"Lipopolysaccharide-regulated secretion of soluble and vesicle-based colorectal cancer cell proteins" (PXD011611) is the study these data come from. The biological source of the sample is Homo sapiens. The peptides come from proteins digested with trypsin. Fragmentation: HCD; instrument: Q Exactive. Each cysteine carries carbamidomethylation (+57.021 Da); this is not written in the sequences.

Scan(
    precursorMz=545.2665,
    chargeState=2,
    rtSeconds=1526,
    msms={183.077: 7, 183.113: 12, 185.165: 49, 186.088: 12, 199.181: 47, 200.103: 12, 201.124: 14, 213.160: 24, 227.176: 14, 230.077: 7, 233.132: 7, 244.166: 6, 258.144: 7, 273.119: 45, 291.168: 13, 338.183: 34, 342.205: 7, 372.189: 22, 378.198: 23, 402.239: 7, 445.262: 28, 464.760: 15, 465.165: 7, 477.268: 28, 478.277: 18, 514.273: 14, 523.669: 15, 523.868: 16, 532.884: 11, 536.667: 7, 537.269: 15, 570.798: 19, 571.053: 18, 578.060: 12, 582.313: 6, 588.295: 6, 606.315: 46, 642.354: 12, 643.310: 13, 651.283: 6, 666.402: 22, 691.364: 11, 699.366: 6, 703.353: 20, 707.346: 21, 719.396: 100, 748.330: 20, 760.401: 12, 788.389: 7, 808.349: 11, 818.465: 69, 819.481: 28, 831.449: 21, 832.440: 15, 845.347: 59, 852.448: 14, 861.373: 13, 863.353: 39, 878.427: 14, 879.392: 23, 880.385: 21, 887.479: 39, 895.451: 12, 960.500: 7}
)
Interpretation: LIS(fo)PQDCTK
Conf.: tentative
Precursor neutral mass: 1088.518 Da
Ions assigned:
* 651.283 = y5
* 748.330 = y6
* 863.353 = y7
* 227.176 = b2
* 342.205 = b3
* 845.347 = y7-H2O
* 199.181 = a2